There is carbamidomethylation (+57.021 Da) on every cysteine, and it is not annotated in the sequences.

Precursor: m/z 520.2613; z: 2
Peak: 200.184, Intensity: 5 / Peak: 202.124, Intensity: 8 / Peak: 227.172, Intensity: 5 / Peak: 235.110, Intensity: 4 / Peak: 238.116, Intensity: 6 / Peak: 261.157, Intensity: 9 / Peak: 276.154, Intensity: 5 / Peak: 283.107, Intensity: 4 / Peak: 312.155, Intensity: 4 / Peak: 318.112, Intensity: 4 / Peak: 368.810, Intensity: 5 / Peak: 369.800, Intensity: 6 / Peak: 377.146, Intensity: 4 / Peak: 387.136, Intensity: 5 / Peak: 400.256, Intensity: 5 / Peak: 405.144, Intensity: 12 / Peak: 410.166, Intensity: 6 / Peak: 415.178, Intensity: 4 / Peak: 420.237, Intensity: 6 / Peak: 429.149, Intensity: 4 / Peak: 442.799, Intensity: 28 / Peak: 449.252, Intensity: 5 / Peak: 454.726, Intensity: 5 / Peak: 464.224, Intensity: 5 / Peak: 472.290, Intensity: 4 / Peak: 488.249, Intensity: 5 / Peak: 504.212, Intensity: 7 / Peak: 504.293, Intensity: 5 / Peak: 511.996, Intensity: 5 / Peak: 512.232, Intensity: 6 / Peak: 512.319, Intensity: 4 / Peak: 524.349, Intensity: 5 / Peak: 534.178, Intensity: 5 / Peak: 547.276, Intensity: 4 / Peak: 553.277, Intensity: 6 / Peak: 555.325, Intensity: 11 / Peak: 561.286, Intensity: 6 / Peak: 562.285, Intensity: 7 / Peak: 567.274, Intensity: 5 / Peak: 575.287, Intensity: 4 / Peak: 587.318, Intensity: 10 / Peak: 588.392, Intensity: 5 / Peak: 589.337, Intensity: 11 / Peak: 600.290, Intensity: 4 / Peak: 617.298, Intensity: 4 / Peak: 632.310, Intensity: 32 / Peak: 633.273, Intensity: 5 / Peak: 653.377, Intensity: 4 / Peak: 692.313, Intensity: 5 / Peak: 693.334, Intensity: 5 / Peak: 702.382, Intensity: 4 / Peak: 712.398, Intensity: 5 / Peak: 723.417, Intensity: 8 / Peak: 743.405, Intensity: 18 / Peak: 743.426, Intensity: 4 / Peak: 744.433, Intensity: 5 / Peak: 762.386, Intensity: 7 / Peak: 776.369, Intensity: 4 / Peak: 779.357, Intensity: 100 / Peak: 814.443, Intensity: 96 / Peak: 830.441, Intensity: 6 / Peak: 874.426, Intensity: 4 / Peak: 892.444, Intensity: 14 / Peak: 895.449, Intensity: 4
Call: FLSMDAVEK (confidence 99%)
Modifications: none | Formula: C46H74N10O15S | Calculated monoisotopic mass: 1038.5056 Da | Precursor mass error: +2.4 ppm | Intensity explained: 26% | Bonds covered: 4 of 8 | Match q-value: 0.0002 | Species: Brucella abortus | Observed mass: 1038.508 Da
Explained peaks: y2 = 276.154; y5 = 561.286; y7 = 779.357; y8 = 892.444; b2 = 261.157; y8-H2O = 874.426; internal-MDA = 318.112; internal-SMDA = 405.144; internal-DAVE = 415.178

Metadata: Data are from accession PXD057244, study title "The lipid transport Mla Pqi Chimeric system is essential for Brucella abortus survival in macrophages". Taxonomy: Brucella abortus. Sample conditions: material: cell lysate; extract: Strep-tag affinity pull-down of MpcA (MagStrep XT beads). The proteins had been digested by trypsin. MS used: timsTOF Pro.